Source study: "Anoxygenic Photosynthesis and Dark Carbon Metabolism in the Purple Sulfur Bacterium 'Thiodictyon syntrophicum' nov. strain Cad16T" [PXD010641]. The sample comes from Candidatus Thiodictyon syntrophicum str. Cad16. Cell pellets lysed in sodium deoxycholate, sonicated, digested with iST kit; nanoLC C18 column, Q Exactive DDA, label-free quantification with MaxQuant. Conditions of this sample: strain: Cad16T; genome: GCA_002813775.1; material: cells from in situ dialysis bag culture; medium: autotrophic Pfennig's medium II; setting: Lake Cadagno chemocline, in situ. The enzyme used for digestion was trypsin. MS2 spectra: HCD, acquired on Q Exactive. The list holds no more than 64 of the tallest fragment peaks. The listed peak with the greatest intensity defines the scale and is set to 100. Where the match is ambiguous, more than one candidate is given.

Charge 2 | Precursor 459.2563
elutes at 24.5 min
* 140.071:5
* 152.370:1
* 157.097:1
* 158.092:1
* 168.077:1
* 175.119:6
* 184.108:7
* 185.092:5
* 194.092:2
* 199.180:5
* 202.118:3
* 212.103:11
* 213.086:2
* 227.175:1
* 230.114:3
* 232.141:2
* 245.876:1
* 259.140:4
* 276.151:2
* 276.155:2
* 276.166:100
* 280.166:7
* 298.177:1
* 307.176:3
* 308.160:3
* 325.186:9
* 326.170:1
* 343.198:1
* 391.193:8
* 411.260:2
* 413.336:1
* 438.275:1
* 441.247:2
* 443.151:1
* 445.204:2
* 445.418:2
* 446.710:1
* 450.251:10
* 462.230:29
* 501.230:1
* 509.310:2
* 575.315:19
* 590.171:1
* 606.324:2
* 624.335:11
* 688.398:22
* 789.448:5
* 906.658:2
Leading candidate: QTLIADTR
How sure: 0.99
Lower-ranked matches: none close
PTMs: none
Molecular formula: C38H68N12O14
Monoisotopic mass: 916.4978 Da
Precursor mass error: +0.3 ppm
Bond coverage: 7 of 7
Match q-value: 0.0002
Order not shown by the fragments: none
Assigned peaks:
* 140.071:5 "n/a"
* 152.370:1 "n/a"
* 157.097:1 "n/a"
* 158.092:1 "y1-NH3"
* 168.077:1 "n/a"
* 175.119:6 "y1"
* 184.108:7 "n/a"
* 185.092:5 "n/a"
* 194.092:2 "n/a"
* 199.180:5 "int LI-CO"
* 202.118:3 "a2"
* 212.103:11 "b2-H2O"
* 213.086:2 "b2-NH3"
* 227.175:1 "int LI"
* 230.114:3 "b2"
* 232.141:2 "n/a"
* 245.876:1 "n/a"
* 259.140:4 "y2-NH3"
* 276.151:2 "n/a"
* 276.155:2 "n/a"
* 276.166:100 "y2"
* 280.166:7 "n/a"
* 298.177:1 "n/a"
* 307.176:3 "n/a"
* 308.160:3 "n/a"
* 325.186:9 "b3-H2O"
* 326.170:1 "b3-NH3"
* 343.198:1 "b3"
* 391.193:8 "y3"
* 411.260:2 "n/a"
* 413.336:1 "n/a"
* 438.275:1 "b4-H2O"
* 441.247:2 "n/a"
* 443.151:1 "n/a"
* 445.204:2 "y4-NH3"
* 445.418:2 "n/a"
* 446.710:1 "n/a"
* 450.251:10 "parent-H2O++"
* 462.230:29 "y4"
* 501.230:1 "n/a"
* 509.310:2 "b5-H2O"
* 575.315:19 "y5"
* 590.171:1 "n/a"
* 606.324:2 "n/a"
* 624.335:11 "b6-H2O"
* 688.398:22 "y6"
* 789.448:5 "y7"
* 906.658:2 "n/a"